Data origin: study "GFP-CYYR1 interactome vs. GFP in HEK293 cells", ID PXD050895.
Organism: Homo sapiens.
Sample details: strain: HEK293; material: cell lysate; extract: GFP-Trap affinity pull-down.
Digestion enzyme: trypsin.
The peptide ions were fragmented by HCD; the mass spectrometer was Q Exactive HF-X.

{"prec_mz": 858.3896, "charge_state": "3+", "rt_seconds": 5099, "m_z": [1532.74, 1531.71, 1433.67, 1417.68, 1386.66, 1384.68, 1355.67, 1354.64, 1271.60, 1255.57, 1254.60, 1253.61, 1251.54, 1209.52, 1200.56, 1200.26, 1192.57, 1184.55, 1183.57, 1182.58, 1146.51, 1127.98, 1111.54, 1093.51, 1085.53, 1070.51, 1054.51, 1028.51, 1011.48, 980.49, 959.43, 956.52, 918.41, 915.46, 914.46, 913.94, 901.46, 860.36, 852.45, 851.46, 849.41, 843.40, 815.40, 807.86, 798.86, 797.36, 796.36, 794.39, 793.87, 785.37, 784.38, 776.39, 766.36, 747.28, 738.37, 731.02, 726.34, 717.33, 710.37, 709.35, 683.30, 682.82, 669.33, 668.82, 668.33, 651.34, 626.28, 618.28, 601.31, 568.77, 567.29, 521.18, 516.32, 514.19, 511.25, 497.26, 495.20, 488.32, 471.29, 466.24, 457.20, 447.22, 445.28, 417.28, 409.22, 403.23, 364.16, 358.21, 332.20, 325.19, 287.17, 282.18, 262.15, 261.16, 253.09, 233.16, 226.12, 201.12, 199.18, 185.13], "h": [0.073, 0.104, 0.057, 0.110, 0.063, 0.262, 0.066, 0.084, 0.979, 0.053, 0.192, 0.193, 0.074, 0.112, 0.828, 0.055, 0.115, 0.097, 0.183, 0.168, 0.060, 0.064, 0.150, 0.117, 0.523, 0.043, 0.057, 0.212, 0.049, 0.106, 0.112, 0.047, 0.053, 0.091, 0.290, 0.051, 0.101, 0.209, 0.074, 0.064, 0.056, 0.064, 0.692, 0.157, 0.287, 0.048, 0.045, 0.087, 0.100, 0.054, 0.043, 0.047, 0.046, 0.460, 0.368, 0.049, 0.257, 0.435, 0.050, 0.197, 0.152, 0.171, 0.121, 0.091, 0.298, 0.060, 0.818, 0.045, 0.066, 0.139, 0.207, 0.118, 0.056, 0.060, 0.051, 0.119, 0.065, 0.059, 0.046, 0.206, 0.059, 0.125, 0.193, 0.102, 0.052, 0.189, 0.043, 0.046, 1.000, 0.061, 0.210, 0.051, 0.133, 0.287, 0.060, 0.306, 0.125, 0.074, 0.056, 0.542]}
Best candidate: [-17.0265]-QGLYRHPWDDISYVLPEHMSM[+15.9949]
Confidence: likely
Other candidates: [-17.0265]-QGLYRHPWDDISYVLPEHM[+15.9949]SM (unlikely)
Source protein: ATP-citrate synthase (ACLY, P53396); Taxon: Homo sapiens
Identified fragments, taking the likeliest candidate: 253.09 is y(2) | 364.16 is internal PEH | 495.20 is internal PEHM | 511.25 is b(8)^2+ | 514.19 is internal PWDD | 521.18 is y(4) | 568.77 is b(9)^2+ | 601.31 is b(5) | 626.28 is b(10)^2+ | 682.82 is b(11)^2+ | 710.37 is a(6) | 717.33 is b(12)-H2O^2+ | 726.34 is b(12)^2+ | 738.37 is b(6) | 747.28 is y(6) | 796.36 is y(7)-CH4SO | 798.86 is b(13)-H2O^2+ | 807.86 is b(13)^2+ | 860.36 is y(7) | 913.94 is b(15)^2+ | 918.41 is y(15)^2+ | 959.43 is y(8) | 1146.51 is y(18)^2+ | 1209.52 is y(10) | 1251.54 is b(10) | 1433.67 is b(12)-H2O